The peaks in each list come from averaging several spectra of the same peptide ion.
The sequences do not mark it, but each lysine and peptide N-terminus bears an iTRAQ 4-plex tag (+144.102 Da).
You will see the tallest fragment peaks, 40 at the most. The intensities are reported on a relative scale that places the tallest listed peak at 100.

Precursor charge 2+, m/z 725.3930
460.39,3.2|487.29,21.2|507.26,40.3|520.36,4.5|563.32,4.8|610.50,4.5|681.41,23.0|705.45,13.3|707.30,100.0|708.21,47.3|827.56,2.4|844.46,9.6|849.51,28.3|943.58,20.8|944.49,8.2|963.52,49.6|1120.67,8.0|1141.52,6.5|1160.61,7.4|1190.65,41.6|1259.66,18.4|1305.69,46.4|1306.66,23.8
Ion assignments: b4 (487.29), y3 (507.26), y5 (705.45), b8-NH3 (827.56), b8 (844.46), y7 (849.51), b9 (943.58), b9 13C (944.49), y8 (963.52), b11-H2O (1141.52), y11 (1190.65)
Sequence: N[Deamidated]AGVNGSVVSEK 0.98
Chemical formula: C55[13C]6H104N16[15N]2O22
Theoretical neutral mass: 1448.7715 Da
Explained intensity: 45%
Cleavages seen: 6 of 11

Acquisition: The sample material stems from Arabidopsis thaliana. Fragmentation | CID. The fragment scans are low resolution (about ±0.5 m/z).